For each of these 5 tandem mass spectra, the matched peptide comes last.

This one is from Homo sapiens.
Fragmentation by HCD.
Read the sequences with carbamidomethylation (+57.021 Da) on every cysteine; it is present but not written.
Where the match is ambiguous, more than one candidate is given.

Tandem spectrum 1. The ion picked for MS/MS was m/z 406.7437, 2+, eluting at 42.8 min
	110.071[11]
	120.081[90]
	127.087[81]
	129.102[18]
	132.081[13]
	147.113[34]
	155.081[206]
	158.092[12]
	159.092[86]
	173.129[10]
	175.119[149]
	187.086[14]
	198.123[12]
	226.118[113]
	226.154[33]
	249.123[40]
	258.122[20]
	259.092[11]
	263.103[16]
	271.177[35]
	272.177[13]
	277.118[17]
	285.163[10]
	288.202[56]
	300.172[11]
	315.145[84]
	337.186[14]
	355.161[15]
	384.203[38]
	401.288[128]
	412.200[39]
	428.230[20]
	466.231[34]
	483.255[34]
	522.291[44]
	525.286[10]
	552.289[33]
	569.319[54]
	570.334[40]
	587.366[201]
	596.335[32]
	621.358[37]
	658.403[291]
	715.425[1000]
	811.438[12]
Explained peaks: 715.425: y6 | 658.403: y5 | 155.081: b2 | 587.366: y4 | 175.119: y1 | 401.288: y3 | 226.118: b3 | 159.092: imm W | 315.145: GAW internal | 127.087: a2 | 288.202: y2 | 570.334: y4-NH3 | 412.200: b4 | 384.203: a4 | 271.177: y2-NH3 | 428.230: GAWI internal | 258.122: AW internal | 272.177: WI-CO internal | 158.092: y1-NH3 | 198.123: a3 | 300.172: WI internal | 525.286: b5
Proposed peptides: {"PGAWILR": 0.99}
Elemental formula: C39H61N11O8

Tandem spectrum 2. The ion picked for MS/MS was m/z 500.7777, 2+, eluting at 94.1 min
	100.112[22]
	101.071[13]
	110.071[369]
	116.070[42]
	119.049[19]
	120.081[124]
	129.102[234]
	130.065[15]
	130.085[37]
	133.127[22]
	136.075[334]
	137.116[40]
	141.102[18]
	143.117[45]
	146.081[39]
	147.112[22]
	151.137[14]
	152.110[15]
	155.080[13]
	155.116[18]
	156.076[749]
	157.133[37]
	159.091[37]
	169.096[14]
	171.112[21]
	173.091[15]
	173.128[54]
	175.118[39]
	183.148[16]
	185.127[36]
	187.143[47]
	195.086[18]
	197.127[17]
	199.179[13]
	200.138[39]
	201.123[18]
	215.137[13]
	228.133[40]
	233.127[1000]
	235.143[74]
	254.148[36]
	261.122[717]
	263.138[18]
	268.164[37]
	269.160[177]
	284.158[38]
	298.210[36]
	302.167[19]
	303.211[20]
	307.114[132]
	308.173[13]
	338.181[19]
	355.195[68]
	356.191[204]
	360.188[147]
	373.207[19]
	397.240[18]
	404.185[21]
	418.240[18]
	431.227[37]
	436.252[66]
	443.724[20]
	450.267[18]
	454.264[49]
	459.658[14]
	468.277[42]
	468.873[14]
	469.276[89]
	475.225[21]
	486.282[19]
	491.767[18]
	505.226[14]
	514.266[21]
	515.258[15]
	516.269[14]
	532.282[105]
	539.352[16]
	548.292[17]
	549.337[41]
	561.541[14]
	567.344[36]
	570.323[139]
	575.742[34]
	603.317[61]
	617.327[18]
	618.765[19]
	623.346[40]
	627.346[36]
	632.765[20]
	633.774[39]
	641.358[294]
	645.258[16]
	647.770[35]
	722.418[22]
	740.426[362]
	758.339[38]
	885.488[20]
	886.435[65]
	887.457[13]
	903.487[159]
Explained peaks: 233.127: a2 | 156.076: y1 | 261.122: b2 | 110.071: imm H | 740.426: y7 | 136.075: imm Y | 641.358: y6 | 356.191: y3 | 269.160: y2 | 903.487: y8 | 360.188: b3 | 570.323: y5 | 469.276: y4 | 235.143: y4^2 | 173.128: LS-CO internal | 187.143: TL-CO internal | 143.117: VA-CO internal | 623.346: y6-H2O | 284.158: TLS-H2O internal | 431.227: b4 | 627.346: b6-H2O | 722.418: y7-H2O | 171.112: VA internal | 514.266: b5-H2O | 302.167: TLS internal | 373.207: ATLS internal | 338.181: y3-H2O | 201.123: LS internal | 263.138: YV internal | 491.767: p-H2O^2 | 197.127: TL-H2O internal | 173.091: AT internal | 215.137: TL internal | 155.080: AT-H2O internal
Proposed peptides: {"PYVATLSLH": 0.99}
Elemental formula: C47H73N11O13

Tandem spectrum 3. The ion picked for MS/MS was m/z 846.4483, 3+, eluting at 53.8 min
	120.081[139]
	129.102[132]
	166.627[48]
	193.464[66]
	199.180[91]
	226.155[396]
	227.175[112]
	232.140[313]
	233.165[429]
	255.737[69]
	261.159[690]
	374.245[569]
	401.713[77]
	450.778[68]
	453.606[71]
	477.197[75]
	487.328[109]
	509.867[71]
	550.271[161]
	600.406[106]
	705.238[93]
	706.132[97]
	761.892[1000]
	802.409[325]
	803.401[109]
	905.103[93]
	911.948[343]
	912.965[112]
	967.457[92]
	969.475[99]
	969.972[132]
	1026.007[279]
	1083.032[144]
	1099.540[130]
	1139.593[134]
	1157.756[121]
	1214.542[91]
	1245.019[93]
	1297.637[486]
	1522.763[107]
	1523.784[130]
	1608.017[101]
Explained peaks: 761.892: y15^2 | 261.159: b2 | 374.245: b3 | 1297.637: y13 | 233.165: a2 | 226.155: PK internal | 911.948: y19^2 | 802.409: y8 | 232.140: y2 | 1026.007: y21^2 | 550.271: y11^2 | 120.081: imm F | 969.972: y20^2 isotope | 1099.540: y11 | 227.175: LL internal | 487.328: b4 | 1522.763: y15 | 600.406: b5 | 969.475: y20^2 | 199.180: LL-CO internal | 401.713: y8^2
Proposed peptides: {"LFLLLDGAGDPKPTPEAPISSADGR": 0.90}
Elemental formula: C113H181N29O37

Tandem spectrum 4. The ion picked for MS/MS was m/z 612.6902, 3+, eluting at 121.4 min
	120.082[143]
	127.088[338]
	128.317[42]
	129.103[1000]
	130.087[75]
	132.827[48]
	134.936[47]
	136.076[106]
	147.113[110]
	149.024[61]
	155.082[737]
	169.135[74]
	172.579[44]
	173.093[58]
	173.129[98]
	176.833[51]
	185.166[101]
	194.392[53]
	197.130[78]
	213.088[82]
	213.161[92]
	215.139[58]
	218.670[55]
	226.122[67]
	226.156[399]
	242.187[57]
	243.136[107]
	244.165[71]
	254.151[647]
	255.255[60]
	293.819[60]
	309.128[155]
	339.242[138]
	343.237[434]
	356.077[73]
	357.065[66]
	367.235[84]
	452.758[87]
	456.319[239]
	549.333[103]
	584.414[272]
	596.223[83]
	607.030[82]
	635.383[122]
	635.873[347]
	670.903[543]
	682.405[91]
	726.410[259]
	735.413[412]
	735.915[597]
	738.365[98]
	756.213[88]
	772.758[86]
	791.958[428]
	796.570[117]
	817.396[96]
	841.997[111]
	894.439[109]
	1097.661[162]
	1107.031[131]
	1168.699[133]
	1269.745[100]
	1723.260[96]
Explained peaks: 129.103: y1-H2O | 155.082: AT-H2O internal | 254.151: b2 | 735.915: y14^2 isotope | 343.237: y3 | 791.958: y15^2 | 735.413: y14^2 | 226.156: a2 | 584.414: y5 | 726.410: y14-H2O^2 | 456.319: y4 | 1097.661: y10 | 339.242: a3 | 1168.699: y11 | 796.570: y7 | 147.113: y1 | 243.136: LE internal | 549.333: y10^2 | 185.166: LV-CO internal | 1269.745: y12 | 213.161: LV internal | 367.235: b3 | 197.130: PV internal | 130.087: y1-NH3 | 169.135: PV-CO internal | 173.093: AT internal | 215.139: LE-CO internal | 242.187: KL internal
Proposed peptides: {"[Carbamyl]-PILEATAGDELVKLPVK": 0.99}
Elemental formula: C83H142N20O26

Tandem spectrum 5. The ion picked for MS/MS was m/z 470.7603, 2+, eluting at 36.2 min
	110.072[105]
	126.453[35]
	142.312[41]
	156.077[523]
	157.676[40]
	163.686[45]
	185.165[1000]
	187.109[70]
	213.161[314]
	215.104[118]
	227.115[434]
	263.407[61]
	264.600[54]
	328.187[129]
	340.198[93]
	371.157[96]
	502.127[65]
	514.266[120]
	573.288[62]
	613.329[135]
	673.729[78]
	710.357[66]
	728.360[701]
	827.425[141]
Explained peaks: 185.165: a2 | 728.360: y7 | 156.077: y1 | 227.115: y2 | 213.161: b2 | 827.425: y8 | 613.329: y6 | 328.187: b3 | 514.266: y5 | 215.104: VN[Deamidated] internal | 110.072: imm H | 340.198: y3 | 187.109: VS internal | 710.357: y7-H2O
Proposed peptides: {"IVN[Deamidated]VSSLAH": 0.99}
Elemental formula: C41H69N11O14